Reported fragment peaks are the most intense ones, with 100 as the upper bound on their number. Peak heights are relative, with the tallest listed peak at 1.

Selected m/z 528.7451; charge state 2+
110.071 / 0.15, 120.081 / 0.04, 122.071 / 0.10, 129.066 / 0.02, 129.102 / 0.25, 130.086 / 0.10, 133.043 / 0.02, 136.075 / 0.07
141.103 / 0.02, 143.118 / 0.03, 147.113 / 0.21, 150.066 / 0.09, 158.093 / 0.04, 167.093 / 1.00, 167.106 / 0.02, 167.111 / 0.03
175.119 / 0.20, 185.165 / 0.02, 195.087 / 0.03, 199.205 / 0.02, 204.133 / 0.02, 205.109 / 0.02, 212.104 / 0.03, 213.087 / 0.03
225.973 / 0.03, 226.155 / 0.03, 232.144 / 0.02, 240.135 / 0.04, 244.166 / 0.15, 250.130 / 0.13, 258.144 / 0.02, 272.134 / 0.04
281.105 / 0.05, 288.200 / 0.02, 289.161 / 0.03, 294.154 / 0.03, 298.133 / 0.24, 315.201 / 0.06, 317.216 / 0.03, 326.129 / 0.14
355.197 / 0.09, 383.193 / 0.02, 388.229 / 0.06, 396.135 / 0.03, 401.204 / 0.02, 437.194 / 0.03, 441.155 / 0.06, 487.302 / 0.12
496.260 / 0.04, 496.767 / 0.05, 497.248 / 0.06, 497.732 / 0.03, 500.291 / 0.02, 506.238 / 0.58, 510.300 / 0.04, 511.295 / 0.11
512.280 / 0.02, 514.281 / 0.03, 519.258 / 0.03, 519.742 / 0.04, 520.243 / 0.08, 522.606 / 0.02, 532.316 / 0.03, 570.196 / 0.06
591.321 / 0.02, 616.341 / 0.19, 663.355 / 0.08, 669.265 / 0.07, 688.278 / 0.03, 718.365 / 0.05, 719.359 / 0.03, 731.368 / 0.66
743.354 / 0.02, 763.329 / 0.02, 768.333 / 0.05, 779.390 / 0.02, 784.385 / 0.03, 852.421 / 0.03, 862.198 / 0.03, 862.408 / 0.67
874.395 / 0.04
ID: H[Carbamidomethyl]MDEVVNR, probability 0.55 / [Carbamidomethyl]-HMDEVVNR, probability 0.35
Matched peaks for the leading candidate: 167.09 is a1 | 862.41 is y7 | 731.37 is y6 | 298.13 is a2 | 175.12 is y1 | 616.34 is y5 | 110.07 is immonium H | 326.13 is b2 | 487.30 is y4 | 669.27 is b5 | 388.23 is y3 | 570.20 is b4 | 441.16 is b3 | 768.33 is b6 | 519.74 is precursor-18^2 | 158.09 is y1-17 | 272.13 is y2-17 | 289.16 is y2

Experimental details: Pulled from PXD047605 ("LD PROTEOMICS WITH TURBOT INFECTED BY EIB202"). The biological material was derived from Scophthalmus maximus. The sample: material: liver lipid droplets; time: 48 hours post-injection; treatment: PBS injection (control). The digesting enzyme was trypsin. Fragment spectra were generated by HCD and measured on Q Exactive HF.